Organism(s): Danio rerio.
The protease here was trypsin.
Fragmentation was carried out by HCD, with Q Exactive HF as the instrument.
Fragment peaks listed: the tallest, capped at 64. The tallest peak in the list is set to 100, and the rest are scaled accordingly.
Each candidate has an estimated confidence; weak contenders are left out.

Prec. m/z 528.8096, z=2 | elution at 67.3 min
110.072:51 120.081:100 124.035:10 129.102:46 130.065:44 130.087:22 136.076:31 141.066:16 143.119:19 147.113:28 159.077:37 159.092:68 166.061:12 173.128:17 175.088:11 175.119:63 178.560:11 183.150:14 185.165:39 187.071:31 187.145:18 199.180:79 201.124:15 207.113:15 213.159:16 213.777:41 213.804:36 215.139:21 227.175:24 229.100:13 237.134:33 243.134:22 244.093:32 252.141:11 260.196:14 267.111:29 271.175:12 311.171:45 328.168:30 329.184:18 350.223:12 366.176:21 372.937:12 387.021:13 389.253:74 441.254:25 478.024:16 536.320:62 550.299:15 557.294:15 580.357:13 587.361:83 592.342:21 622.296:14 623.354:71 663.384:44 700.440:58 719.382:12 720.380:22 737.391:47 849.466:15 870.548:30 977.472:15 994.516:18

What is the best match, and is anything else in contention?
ADGLLPMVLK
Match confidence: almost certain

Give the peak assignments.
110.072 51 unknown
120.081 100 unknown
124.035 10 unknown
129.102 46 y1-H2O
130.065 44 unknown
130.087 22 y1-NH3
136.076 31 unknown
141.066 16 unknown
143.119 19 unknown
147.113 28 y1
159.077 37 a2
159.092 68 unknown
166.061 12 unknown
173.128 17 unknown
175.088 11 unknown
175.119 63 unknown
178.560 11 unknown
183.150 14 unknown
185.165 39 unknown
187.071 31 b2
187.145 18 unknown
199.180 79 unknown
201.124 15 unknown
207.113 15 unknown
213.159 16 unknown
213.777 41 unknown
213.804 36 unknown
215.139 21 unknown
227.175 24 unknown
229.100 13 unknown
237.134 33 unknown
243.134 22 unknown
244.093 32 b3
252.141 11 unknown
260.196 14 y2
267.111 29 unknown
271.175 12 unknown
311.171 45 unknown
328.168 30 unknown
329.184 18 unknown
350.223 12 unknown
366.176 21 unknown
372.937 12 unknown
387.021 13 unknown
389.253 74 unknown
441.254 25 unknown
478.024 16 unknown
536.320 62 unknown
550.299 15 unknown
557.294 15 unknown
580.357 13 unknown
587.361 83 y5
592.342 21 unknown
622.296 14 unknown
623.354 71 unknown
663.384 44 unknown
700.440 58 y6
719.382 12 unknown
720.380 22 unknown
737.391 47 unknown
849.466 15 unknown
870.548 30 y8
977.472 15 unknown
994.516 18 unknown
Apparently also in the isolation window: IIVHEAWNSFTIR/3 at m/z 529.29, with y1 175.119, b2 227.175, y3 389.253, y4 536.320, b5 592.342, y5 623.354, b6 663.384, y6 737.391, b7 849.466, y8 994.516